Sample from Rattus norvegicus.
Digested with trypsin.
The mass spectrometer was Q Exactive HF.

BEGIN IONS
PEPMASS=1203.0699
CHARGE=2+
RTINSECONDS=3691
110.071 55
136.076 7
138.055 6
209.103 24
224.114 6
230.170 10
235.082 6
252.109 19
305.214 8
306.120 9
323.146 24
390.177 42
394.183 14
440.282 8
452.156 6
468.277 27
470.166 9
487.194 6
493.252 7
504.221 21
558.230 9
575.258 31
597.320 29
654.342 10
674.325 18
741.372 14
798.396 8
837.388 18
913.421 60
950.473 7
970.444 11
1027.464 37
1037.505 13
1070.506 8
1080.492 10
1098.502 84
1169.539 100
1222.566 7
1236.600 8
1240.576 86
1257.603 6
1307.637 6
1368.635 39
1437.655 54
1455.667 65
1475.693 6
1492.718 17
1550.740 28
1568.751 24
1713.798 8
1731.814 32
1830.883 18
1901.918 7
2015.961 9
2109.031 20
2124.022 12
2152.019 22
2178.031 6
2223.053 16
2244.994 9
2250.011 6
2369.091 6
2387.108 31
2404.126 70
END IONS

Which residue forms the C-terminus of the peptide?
Y = tyrosine.

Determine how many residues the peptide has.
Its length is 21 residues.

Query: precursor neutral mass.
A neutral mass of 2404.125 Da follows from (m/z − 1.00728) × 2.

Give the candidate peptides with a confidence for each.
(tmtpro)-YEGSGDGGAAAQSLYVANHAY [almost certain, 99%]

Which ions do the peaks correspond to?
Imm-H = 110.071; Imm-Y = 136.076; int HA = 209.103; int NH-CO = 224.114; int NH = 252.109; intact tag = 305.214; int ANH = 323.146; y3 = 390.177; int ANHA = 394.183; a1 = 440.282; b1 = 468.277; y4-NH3 = 487.194; y4 = 504.221; y5-NH3 = 558.230; y5 = 575.258; b2 = 597.320; b3 = 654.342; y6 = 674.325; b4 = 741.372; b5 = 798.396; y7 = 837.388; b6 = 913.421; y8 = 950.473; b7 = 970.444; b8 = 1027.464; y9 = 1037.505; a9 = 1070.506; b9-H2O = 1080.492; b9 = 1098.502; b10 = 1169.539; b11-H2O = 1222.566; y11 = 1236.600; b11 = 1240.576; y12 = 1307.637; b12 = 1368.635; b13-H2O = 1437.655; b13 = 1455.667; y15-NH3 = 1475.693; y15 = 1492.718; b14-H2O = 1550.740; b14 = 1568.751; b15-H2O = 1713.798; b15 = 1731.814; b16 = 1830.883; b17 = 1901.918; b18 = 2015.961

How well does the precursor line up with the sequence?
The deviation from the calculated m/z of 1203.0701 is -0.1 ppm.